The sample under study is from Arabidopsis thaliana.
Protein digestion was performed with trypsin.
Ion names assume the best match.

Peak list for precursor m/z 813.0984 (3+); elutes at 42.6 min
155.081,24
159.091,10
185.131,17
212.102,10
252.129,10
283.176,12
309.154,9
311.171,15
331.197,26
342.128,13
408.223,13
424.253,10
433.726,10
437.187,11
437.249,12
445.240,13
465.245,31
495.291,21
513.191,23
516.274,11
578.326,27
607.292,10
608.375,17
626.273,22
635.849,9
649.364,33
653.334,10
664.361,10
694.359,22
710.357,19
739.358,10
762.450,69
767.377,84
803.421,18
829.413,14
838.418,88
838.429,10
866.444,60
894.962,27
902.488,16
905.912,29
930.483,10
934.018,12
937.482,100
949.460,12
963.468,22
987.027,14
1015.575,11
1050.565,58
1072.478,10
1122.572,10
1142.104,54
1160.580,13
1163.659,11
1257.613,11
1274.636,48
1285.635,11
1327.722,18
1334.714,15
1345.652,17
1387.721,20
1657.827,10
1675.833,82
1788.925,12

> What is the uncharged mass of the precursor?
M = (m/z − 1.00728) × 3 = 2436.273 Da.

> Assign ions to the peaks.
| m/z | ion |
|---|---|
| 331.20 | y3 +PSK |
| 445.24 | y4 +N |
| 516.27 | y5 +A |
| 653.33 | y6 +H |
| 710.36 | y7 +G |
| 767.38 | y8 +G |
| 866.44 | y9 +V |
| 433.73 | y9++ |
| 937.48 | y10 +A |
| 1050.57 | y11 +L |
| 1163.66 | y12 +L |
| 1334.71 | y14 +GN |
| 1675.83 | y17 +PED |
| 838.42 | y17++ |
| 1788.93 | y18 +L |
| 894.96 | y18++ |
| 930.48 | y19++ +A |
| 987.03 | y20++ +L |
| 1142.10 | y24++ |
| 155.08 | b2 +GP |
| 309.15 | b4 +PG |
| 465.25 | b6 +GV |
| 578.33 | b7 +L |
| 649.36 | b8 +A |
| 762.45 | b9 +L |
| 1160.58 | b13 |
| 1274.64 | b14 +N |
| 1387.72 | b15 +L |
| 1657.83 | y17-H2O |
| 829.41 | y17-H2O++ |
| 1257.61 | b14-NH3 |
| 437.25 | a6 |
| 212.10 | internal NP |
| 311.17 | internal PGGV |
| 342.13 | internal PED |
| 408.22 | internal PPGGV |
| 424.25 | internal PGGVL |
| 495.29 | internal PGGVLA |
| 513.19 | internal PEDGN |
| 626.27 | internal PEDGNL |

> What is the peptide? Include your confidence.
GPPGGVLALPEDGNLLAVGGHANPSK
Match probability: 98%

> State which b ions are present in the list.
b2, b4, b6, b7, b8, b9, b13, b14 and b15.

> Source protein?
A_IG002N01.4 protein (A_IG002N01.4, O04604), residues 756 to 781 (shared; other genes: 6).

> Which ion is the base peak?
It is y10 at m/z 937.482: the last 10 residues (AVGGHANPSK), charge 1+.